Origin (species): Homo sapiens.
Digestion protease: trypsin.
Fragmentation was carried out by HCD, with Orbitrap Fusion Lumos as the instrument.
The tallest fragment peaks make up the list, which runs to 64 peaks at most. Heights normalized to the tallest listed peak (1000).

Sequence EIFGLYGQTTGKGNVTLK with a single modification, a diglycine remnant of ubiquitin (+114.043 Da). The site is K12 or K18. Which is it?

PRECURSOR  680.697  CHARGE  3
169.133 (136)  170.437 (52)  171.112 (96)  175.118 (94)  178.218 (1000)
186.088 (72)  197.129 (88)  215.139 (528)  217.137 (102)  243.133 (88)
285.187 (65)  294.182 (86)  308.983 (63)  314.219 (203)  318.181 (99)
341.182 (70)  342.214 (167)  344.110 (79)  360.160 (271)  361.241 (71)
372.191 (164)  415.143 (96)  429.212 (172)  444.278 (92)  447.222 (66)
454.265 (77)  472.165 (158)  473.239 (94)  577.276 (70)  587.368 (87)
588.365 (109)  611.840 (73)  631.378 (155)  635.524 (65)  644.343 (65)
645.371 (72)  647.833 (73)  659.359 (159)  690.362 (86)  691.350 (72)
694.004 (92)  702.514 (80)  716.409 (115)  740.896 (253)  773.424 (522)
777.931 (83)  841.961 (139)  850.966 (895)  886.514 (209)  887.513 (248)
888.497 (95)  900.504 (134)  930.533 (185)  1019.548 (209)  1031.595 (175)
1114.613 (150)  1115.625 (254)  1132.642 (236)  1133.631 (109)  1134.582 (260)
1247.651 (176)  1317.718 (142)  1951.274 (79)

Placement on K12 fits y3 at 361.241 and y6 at 631.378; placement on K18 does not. Modified at K12: EIFGLYGQTTGK[GG]GNVTLK.

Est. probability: 0.98
Annotated peaks: 215.139 is a2, 243.133 is b2, 318.181 is internal IFG, 361.241 is y3, 372.191 is b3-H2O, 429.212 is b4-H2O, 447.222 is b4, 631.378 is y6, 659.359 is y12 2+, 740.896 is y13 2+, 930.533 is y8, 1031.595 is y9, 1114.613 is y10-H2O, 1115.625 is y10-NH3, 1132.642 is y10, 1317.718 is y12